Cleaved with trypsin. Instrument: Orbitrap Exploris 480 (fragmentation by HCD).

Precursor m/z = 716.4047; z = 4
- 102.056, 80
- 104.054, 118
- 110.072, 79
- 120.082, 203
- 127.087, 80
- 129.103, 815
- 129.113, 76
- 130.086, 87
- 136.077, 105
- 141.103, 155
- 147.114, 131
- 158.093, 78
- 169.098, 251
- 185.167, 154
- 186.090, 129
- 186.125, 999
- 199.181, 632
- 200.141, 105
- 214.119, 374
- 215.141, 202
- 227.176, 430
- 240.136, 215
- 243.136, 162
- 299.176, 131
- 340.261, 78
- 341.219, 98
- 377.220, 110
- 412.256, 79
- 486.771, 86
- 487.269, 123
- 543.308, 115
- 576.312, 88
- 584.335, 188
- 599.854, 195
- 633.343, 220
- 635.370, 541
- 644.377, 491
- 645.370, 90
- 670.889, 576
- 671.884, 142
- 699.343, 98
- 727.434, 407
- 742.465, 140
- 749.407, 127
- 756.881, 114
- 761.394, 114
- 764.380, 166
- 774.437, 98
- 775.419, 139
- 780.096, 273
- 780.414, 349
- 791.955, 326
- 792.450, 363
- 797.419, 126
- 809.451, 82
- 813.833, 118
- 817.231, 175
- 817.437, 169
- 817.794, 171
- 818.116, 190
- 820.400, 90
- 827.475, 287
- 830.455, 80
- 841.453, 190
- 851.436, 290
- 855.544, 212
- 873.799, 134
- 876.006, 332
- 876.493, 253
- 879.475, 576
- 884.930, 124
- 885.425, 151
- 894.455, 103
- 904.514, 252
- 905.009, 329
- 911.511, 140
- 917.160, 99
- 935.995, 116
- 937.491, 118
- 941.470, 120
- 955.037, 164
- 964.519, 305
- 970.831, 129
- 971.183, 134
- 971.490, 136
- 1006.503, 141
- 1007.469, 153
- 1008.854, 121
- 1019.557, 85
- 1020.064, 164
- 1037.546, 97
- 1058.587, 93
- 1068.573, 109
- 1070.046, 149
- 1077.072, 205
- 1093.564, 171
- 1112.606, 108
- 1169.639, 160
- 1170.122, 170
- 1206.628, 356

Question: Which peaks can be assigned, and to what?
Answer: y6 644.377; y9^2+ 486.771; y10^2+ 543.308; y11^2+ 599.854; y12^2+ 635.370; y13^2+ 670.889; y14^2+ 727.434; y15^2+ 791.955; y16^2+ 827.475; y17^2+ 876.006; y17^3+ 584.335; y18^2+ 904.514; y19^2+ 955.037; y20^2+ 1019.557; y21^2+ 1077.072; y23^2+ 1169.639; y23^3+ 780.096; y24^3+ 817.794; y25^3+ 841.453; y26^3+ 879.475; y27^3+ 917.160; b2 227.176; b3 341.219; b4 412.256; b11 1112.606; b16^2+ 797.419; y1-17 158.093; y10-17 1068.573; b9-17 937.491; a2 199.181; int. LNA 299.176; imm(E) 102.056; imm(R) 129.113; y15^2+ iso1 792.450; y18^2+ iso1 905.009; y20^2+ iso1 1020.064

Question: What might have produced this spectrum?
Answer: LLNALGKDETGPAELAAIIGRDPSLTAR (99%)
Further peaks fit a co-eluting peptide: ILLELDGEYIVR, charge 2, m/z 716.91; its peaks: b3 340.261; y7 851.436; y8 964.519; y9 1093.564